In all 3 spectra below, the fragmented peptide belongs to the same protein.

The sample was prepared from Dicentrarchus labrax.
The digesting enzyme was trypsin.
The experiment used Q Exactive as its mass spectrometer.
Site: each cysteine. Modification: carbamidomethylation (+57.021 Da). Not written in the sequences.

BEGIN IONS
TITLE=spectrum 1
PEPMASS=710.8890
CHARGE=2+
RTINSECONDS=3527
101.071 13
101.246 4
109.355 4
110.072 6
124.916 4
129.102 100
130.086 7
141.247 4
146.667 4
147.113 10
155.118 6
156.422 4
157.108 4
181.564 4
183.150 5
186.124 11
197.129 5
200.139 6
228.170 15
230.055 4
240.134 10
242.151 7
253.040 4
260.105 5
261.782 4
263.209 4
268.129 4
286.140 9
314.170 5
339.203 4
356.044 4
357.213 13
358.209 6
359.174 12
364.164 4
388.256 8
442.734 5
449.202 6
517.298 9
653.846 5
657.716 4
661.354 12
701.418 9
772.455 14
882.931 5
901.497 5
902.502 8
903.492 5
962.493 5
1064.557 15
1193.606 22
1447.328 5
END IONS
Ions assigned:
- 147.113: y1
- 388.256: y3
- 517.298: y4
- 701.418: y6
- 772.455: y7
- 901.497: y8
- 1064.557: y9
- 1193.606: y10
- 661.354: y11++
- 228.170: b2
- 357.213: b3
- 129.102: y1-H2O
- 130.086: y1-NH3
- 339.203: b3-H2O
- 314.170: int. ALE
- 101.071: imm Q
Putative IDs:
  VKEYEAALEQLK, almost certain, 99%

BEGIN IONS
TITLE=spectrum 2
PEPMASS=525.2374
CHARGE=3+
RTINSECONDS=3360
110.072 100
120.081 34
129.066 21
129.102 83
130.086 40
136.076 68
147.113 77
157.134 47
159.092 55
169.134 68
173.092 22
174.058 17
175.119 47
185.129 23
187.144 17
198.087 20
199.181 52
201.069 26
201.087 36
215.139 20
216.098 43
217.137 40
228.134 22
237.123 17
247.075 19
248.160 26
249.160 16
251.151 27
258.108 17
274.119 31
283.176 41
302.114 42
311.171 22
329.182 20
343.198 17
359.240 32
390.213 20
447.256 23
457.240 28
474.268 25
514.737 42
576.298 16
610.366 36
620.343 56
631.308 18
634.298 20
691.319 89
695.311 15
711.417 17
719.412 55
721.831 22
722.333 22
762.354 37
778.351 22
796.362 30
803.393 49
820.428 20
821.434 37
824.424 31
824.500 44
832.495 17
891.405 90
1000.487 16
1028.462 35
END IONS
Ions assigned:
- 147.113: y1
- 248.160: y2
- 447.256: y4
- 576.298: y5
- 891.405: y8
- 1028.462: y9
- 514.737: y9++
- 721.831: y12++
- 247.075: b2
- 129.102: y1-H2O
- 130.086: y1-NH3
- 110.072: imm H
- 159.092: imm W
- 722.333: y12++ iso1
Putative IDs:
  MDWLHGEEEAQTK, almost certain, 99%
Looks chimeric with: LSGAQINEAGCDLAR, 3+, precursor 525.59. Ions: y1 175.119, b4 329.182, y3 359.240, b5 457.240, y4 474.268, y5 634.298, y6 691.319, y7 762.354

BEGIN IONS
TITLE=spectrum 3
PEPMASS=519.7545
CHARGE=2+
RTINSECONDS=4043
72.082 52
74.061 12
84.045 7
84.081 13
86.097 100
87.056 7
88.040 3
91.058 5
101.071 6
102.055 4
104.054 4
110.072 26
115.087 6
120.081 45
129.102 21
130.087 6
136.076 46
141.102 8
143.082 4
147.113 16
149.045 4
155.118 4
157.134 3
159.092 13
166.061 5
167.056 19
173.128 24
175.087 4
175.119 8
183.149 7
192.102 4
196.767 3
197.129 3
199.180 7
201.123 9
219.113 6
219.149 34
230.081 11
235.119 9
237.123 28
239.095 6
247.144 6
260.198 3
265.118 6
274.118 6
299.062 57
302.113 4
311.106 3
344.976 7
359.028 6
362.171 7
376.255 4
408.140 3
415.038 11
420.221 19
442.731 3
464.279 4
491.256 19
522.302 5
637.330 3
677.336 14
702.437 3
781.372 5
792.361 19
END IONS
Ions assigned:
- 175.119: y1
- 420.221: y4
- 491.256: y5
- 677.336: y6
- 792.361: y7
- 247.144: b2
- 362.171: b3
- 219.149: a2
- 72.082: imm V
- 74.061: imm T
- 88.040: imm D
- 120.081: imm F
- 159.092: imm W
Putative IDs:
  VFDWAGTSR, almost certain, 99%

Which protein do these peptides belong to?
AAA+ ATPase domain-containing protein (atad3, A0A8P4FW10).

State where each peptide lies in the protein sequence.
VKEYEAALEQLK (89-100), VFDWAGTSR (391-399), MDWLHGEEEAQTK (565-577).

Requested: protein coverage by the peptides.
34 out of 688 residues (5%).